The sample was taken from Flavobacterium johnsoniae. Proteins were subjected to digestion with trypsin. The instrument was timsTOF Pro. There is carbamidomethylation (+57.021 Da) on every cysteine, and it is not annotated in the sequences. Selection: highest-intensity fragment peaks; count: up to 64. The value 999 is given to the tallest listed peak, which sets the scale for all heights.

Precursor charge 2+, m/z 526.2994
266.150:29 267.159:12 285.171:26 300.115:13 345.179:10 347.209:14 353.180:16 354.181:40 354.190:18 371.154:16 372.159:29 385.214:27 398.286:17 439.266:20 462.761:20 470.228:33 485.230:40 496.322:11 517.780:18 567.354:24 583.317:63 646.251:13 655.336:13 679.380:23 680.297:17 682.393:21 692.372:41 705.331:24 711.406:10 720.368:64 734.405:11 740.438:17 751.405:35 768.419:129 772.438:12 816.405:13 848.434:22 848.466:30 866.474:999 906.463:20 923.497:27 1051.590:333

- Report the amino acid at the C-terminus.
  Lysine, i.e. K.

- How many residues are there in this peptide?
  10 residues.

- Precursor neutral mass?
  By the relation M = (m/z − 1.00728) × 2, M is 1050.584 Da.

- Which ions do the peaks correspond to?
  266.150 [b3-17] | 300.115 [int. PSD] | 353.180 [b4-17] | 371.154 [int. PSDA] | 385.214 [y7^2] | 485.230 [b5] | 496.322 [y4] | 517.780 [precursor-17^2] | 567.354 [y5] | 655.336 [b7] | 682.393 [y6] | 751.405 [b8-17] | 768.419 [b8] | 848.466 [y8-18] | 866.474 [y8] | 1051.590 [precursor]

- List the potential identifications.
  GKPSDAVLHK
ID confidence: 99%

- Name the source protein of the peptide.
  succinate dehydrogenase (sdhA, A0A1J7BXZ7), residues 641 to 650; it is shared, with other genes numbering 1.

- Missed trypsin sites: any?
  The peptide contains none.

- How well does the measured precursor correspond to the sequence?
  Taking 526.2984 as the calculated m/z, the error equals +2.0 ppm.